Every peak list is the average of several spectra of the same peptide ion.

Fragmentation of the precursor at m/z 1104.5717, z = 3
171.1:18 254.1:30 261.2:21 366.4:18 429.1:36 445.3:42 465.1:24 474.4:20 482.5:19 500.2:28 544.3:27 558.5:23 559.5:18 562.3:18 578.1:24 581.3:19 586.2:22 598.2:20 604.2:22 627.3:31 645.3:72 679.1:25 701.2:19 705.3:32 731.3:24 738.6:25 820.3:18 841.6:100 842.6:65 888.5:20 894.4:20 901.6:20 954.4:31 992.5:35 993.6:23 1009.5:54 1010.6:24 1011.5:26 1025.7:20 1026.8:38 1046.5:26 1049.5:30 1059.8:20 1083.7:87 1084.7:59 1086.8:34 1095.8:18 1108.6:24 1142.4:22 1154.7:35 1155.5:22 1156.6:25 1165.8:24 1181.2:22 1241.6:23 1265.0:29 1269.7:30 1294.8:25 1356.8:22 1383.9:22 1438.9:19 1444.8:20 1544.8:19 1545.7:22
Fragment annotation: y8 841.6 | y11 1083.7 | y6 645.3 | y8 13C 842.6 | y11 13C 1084.7 | y4 445.3 | y10 1026.8 | b4 429.1 | b10-H2O 992.5 | y12 1154.7 | a5 500.2 | y14++ 679.1 | y12++ 578.1 | b10-H2O 13C 993.6 | y5 558.5 | y13 1241.6 | y16 13C 1545.7 | y14 1356.8 | b13 or y28-H2O++ 1383.9 | b9-NH3 894.4 | y16 1544.8 | b2 171.1
Top candidate: GIEEVGPN(deam)NVPYIVATITSN(deam)SAGGQPVSLANLK [0.45]; GIEEVGPNN(deam)VPYIVATITSN(deam)SAGGQPVSLANLK [0.40]
Same sequence; the site is what is uncertain.
Species: Escherichia coli

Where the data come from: The sample was prepared from Escherichia coli. The data were collected using HCD fragmentation. MS2 resolution: low (0.5 m/z tolerance).